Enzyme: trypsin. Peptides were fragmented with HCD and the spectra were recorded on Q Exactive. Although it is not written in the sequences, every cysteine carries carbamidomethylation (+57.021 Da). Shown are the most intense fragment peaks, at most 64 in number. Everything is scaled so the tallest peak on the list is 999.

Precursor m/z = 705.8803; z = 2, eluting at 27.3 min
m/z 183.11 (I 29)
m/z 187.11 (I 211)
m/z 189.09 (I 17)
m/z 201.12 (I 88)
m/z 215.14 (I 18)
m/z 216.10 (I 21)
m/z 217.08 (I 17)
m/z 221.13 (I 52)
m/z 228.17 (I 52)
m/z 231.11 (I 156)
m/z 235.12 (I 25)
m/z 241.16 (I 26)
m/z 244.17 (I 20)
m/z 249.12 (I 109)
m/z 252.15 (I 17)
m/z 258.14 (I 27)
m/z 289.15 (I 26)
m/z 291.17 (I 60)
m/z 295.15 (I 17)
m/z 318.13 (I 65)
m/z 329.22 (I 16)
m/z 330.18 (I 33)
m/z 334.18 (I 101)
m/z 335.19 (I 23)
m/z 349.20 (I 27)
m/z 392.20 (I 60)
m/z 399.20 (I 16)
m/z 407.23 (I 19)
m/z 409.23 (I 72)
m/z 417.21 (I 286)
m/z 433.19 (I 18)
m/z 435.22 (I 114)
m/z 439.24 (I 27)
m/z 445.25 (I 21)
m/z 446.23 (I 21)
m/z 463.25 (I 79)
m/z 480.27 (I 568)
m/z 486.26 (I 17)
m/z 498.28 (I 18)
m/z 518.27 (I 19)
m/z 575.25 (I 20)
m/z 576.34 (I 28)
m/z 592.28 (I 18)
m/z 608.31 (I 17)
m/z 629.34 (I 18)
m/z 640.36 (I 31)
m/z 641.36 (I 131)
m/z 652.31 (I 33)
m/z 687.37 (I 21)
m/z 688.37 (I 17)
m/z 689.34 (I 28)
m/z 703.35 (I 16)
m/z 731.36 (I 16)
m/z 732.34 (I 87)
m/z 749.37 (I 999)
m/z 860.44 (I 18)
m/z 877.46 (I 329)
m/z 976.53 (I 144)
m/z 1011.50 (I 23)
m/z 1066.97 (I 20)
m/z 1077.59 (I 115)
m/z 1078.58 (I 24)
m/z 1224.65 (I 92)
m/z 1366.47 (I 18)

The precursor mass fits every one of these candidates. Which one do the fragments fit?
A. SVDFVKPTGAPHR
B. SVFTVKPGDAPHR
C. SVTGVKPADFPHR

B. In terms of matched b and y ions, the counts are 4 for A, 11 for B and 3 for C.

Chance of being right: 99%
Marked peaks:
749.37,y7
480.27,y4
877.46,y8
417.21,b4-H2O
187.11,b2
231.11,int FT-H2O
976.53,y9
435.22,b4
249.12,int FT
334.18,b3
1224.65,y11
201.12,int TV
732.34,y7-NH3
409.23,y3
392.20,y3-NH3
221.13,int FT-CO
228.17,int VK
652.31,y6
183.11,int TV-H2O
439.24,y8 2+
235.12,int PH
575.25,int PGDAPH
407.23,a4
860.44,y8-NH3
295.15,y2-NH3
329.22,int TVK
731.36,y7-H2O